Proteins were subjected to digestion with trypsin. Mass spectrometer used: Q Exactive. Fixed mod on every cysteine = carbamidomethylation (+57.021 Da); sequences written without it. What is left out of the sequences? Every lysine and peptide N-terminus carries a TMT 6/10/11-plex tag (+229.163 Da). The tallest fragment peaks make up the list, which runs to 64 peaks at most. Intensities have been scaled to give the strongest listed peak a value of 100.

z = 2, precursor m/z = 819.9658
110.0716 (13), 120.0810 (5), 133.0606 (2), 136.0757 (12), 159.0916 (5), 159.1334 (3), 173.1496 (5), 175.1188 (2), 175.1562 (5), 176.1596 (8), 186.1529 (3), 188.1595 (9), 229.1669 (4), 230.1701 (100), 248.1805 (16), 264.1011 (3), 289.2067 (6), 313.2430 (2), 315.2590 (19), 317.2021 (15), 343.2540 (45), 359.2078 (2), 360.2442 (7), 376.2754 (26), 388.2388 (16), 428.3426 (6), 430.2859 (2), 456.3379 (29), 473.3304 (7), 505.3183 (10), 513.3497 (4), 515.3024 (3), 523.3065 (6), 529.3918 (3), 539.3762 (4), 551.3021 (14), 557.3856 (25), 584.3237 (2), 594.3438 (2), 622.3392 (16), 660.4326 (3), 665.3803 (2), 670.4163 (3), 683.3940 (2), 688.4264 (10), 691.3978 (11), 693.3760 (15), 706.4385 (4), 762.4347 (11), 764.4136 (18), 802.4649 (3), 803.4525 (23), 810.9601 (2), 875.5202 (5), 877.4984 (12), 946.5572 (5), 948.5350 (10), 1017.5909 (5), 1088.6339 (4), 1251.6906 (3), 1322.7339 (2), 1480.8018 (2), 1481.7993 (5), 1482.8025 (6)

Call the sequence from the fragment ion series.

Precursor m/z = 819.9658, charge = 2+, neutral mass = 1637.917 Da.

y series (read from the C-terminus; start 19.018, water plus a proton):
y1 376.2754: +357.2576 = K(+229.16)
y2 505.3183: +129.0429 = E
y3 691.3978: +186.0795 = W
y4 762.4347: +71.0369 = A
y5 875.5202: +113.0855 = L/I
y6 946.5572: +71.0370 = A
y7 1017.5909: +71.0337 = A
y8 1088.6339: +71.0430 = A
y9 1251.6906: +163.0567 = Y
y10 1322.7339: +71.0433 = A
Step from the final y ion to the whole peptide (MH+): 316.19 = S with the terminal +229.16

b ions read from the N-terminal end; the starting point is a proton (1.007):
b1 317.2021: +316.1948 = S with the terminal +229.16
b2 388.2388: +71.0367 = A
b3 551.3021: +163.0633 = Y
b4 622.3392: +71.0371 = A
b5 693.3760: +71.0368 = A
b6 764.4136: +71.0376 = A
b7 877.4984: +113.0848 = L/I
b8 948.5350: +71.0366 = A
Beyond the last b ion, up to the whole peptide (MH+, less water): 672.38 = a stretch of undetermined residues

We match the spectrum to SAYAAALAWEK, calculated mass 1637.918 Da. Note that the steps do not separate L from I.

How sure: very strong, 99%
Assignments: 136.0757: imm. Y | 159.0916: imm. W | 230.1701: cleaved tag | 289.2067: a1 | 317.2021: b1 | 360.2442: a2 | 376.2754: y1 | 388.2388: b2 | 505.3183: y2 | 523.3065: a3 | 551.3021: b3 | 594.3438: a4 | 622.3392: b4 | 665.3803: a5 | 691.3978: y3 | 693.3760: b5 | 762.4347: y4 | 764.4136: b6 | 810.9601: precursor-H2O^2 | 875.5202: y5 | 877.4984: b7 | 946.5572: y6 | 948.5350: b8 | 1017.5909: y7 | 1088.6339: y8 | 1251.6906: y9 | 1322.7339: y10